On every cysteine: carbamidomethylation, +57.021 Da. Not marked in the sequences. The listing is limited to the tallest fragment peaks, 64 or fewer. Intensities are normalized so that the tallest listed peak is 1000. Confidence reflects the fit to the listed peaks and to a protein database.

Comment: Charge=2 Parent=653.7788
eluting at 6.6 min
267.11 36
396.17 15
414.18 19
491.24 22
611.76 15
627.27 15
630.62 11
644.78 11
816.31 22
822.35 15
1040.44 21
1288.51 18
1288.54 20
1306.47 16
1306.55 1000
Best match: HEFASEDEQSK (90%)
Modified residues: none
Theoretical neutral mass: 1305.5473 Da
Error: -3.3 ppm
Explained intensity: 92%
Bond coverage: 4 of 10
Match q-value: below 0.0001
Measured neutral mass: 1305.543 Da
Matched peaks: b2 = 267.11, b3-H2O = 396.17, b3 = 414.18, y4 = 491.24, precursor-H2O²⁺ = 644.78, b7 = 816.31, y7 = 822.35, y9 = 1040.44, precursor = 1306.55

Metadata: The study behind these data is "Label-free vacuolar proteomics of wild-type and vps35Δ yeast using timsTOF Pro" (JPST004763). The sample is from Saccharomyces cerevisiae. Sample details: strain: BY4741; material: isolated vacuoles; genotype: vps35 deletion; time: stationary phase. Protease for the digest: trypsin. The measurements were made on timsTOF Pro.